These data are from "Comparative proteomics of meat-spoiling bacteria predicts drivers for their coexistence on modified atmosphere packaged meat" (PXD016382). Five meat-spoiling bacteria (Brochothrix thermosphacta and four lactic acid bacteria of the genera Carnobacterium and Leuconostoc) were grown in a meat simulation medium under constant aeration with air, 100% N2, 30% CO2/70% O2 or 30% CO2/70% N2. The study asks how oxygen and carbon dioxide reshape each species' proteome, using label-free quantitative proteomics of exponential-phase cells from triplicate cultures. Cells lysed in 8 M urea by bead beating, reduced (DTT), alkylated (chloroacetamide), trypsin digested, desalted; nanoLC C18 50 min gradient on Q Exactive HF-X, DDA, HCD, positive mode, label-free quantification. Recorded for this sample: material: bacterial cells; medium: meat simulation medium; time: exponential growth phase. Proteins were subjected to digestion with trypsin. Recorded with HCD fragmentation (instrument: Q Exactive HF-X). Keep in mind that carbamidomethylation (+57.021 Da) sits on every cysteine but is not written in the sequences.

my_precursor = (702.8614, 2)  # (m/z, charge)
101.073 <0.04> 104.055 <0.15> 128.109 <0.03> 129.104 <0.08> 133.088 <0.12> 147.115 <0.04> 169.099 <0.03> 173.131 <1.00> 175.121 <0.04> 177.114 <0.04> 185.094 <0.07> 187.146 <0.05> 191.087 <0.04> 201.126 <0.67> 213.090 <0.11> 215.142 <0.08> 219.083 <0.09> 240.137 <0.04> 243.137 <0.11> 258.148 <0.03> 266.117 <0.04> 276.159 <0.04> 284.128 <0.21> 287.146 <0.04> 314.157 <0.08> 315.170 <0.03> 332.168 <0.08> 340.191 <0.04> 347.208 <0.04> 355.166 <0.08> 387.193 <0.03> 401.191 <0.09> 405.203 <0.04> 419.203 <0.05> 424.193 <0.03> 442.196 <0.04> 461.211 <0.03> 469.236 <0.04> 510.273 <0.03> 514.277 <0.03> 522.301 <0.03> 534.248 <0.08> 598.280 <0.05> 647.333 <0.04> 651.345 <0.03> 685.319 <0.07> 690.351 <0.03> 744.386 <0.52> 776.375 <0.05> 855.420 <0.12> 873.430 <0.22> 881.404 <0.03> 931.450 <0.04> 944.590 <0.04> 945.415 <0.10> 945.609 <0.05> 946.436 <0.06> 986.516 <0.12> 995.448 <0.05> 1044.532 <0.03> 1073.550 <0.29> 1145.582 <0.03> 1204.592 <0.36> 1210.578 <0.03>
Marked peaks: y1 +K (147.115); y2 +E (276.159); y3 +E (405.203); y4 +E (534.248); y5 +I (647.333); y6 +P (744.386); y7 +E (873.430); y8 +I (986.516); y9 +S (1073.550); y10 +M (1204.592); b2 +TV (201.126); b3 +M (332.168); b4 +S (419.203); y1-18 (129.104); y2-18 (258.148); y3-18 (387.193); y7-18 (855.420); b3-18 (314.157); b4-18 (401.191); b5-18 (514.277); a2 (173.131); int. MS-28 (191.087); int. IE-28 (215.142); int. MS (219.083); int. IE (243.137); int. IEP (340.191); int. MSIE (461.211); int. EPIE (469.236); int. PIEEE (598.280); immonium M (104.055)
Best hit: TVMSIEPIEEEK
Estimated probability: 99%
Alternatives: none found
Molecular formula: C60H101N13O23S; Bond coverage: 10 of 11; Source protein: Chorismate synthase (aroC, A0AAW9K5P3); Position in protein: 86-97; Taxon: Carnobacterium maltaromaticum; Order taken from the database: T1-V2